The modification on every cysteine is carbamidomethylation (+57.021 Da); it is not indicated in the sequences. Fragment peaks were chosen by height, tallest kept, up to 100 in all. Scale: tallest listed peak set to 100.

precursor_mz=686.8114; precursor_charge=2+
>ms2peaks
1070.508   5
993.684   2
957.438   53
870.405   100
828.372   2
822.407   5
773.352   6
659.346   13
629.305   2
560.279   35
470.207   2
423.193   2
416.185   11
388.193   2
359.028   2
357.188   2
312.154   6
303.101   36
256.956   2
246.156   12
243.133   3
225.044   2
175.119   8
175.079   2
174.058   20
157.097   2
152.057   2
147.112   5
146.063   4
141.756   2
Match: [+42.0106]-MEISPGSSTHER
Probability: 99%
Molecular formula: C55H89N17O22S; Mass error: -0.5 ppm; Share of listed intensity explained: 71%; Bonds covered: 7 of 11; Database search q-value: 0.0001; Organism: Caenorhabditis elegans; Neutral mass: 1371.608 Da
Fragment annotation: 175.119 = y1; 629.305 = y5; 773.352 = y7; 870.405 = y8; 957.438 = y9; 174.058 = b1; 303.101 = b2; 416.185 = b3; 146.063 = a1; 388.193 = a3; 243.133 = EI internal

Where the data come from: Sample species: Caenorhabditis elegans. Sample details: material: whole worm lysate, RNA bait pulldown; time: gravid adult; medium: NGM plates with E. coli HB101. Digested with trypsin. Mass spectrometer: Q Exactive. These are deconvoluted peaks, so an ion of higher charge, the precursor included, can appear at its 1+ m/z.